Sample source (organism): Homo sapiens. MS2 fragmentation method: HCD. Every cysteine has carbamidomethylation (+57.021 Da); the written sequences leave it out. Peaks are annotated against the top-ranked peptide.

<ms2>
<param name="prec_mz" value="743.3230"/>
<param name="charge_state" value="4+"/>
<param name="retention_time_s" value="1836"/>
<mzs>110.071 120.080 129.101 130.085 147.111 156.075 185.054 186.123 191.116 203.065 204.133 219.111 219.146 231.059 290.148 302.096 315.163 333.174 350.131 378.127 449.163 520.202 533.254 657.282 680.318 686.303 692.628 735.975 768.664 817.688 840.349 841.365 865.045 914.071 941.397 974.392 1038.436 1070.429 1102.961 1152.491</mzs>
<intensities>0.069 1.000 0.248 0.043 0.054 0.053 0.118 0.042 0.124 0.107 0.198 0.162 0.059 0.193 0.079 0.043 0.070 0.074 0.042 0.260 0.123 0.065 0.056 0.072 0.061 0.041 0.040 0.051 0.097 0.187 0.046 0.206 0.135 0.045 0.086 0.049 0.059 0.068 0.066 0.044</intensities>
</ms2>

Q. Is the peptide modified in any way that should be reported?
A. Nope.

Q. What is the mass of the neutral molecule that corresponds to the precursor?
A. By the relation M = (m/z − 1.00728) × 4, M is 2969.263 Da.

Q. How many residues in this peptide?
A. 25 residues.

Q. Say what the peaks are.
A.
147.111 y1
204.133 y2
333.174 y3
533.254 y5
680.318 y6
840.349 y7
941.397 y8
1070.429 y9
657.282 y11++
974.392 y16++
1038.436 y17++
692.628 y17+++
1102.961 y18++
1152.491 y19++
768.664 y19+++
817.688 y20+++
841.365 y21+++
865.045 y22+++
914.071 y23+++
231.059 b2
378.127 b3
449.163 b4
520.202 b5
129.101 y1-H2O
130.085 y1-NH3
186.123 y2-H2O
315.163 y3-H2O
203.065 a2
350.131 a3
191.116 int. FA-CO
219.111 int. FA
290.148 int. FAA
302.096 int. ADD
120.080 imm(F)

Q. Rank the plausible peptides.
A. DDFAAFVEKCCKADDKETCFAEEGK, probability 99%

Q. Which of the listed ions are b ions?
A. b2, b3, b4 and b5.